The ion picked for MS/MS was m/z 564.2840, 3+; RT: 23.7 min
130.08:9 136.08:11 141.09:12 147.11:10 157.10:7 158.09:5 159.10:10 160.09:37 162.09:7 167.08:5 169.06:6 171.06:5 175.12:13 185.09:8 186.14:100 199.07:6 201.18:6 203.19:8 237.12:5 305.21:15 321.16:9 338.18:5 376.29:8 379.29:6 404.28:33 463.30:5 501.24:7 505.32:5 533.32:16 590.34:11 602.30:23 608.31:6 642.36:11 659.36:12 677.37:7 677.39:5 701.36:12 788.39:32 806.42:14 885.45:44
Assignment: (+304.21)-VEGSEPSVTYYR
Match probability: 0.90
Alternative assignments: none in contention
Chemical formula: C68[13C]7H115N18[15N]O25
Measured neutral mass: 1689.830 Da
Assigned peaks:
y1 175.12
y2 338.18
y3 501.24
y4 602.30
y5 701.36
y6 788.39
y7 885.45
b1 404.28
b2 533.32
b3 590.34
b4 677.39
b5 806.42
y1-NH3 158.09
y2-NH3 321.16
b4-H2O 659.36
a1 376.29
a2 505.32
int(PS-H2O) 167.08
int(PS) 185.09
imm. Y 136.08
cleaved tag 305.21

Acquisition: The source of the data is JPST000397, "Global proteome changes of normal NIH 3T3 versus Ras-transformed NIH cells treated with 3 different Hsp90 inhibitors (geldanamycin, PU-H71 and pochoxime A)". This sample is of Mus musculus origin. Protease used: trypsin. The instrument in this experiment was TripleTOF 5600.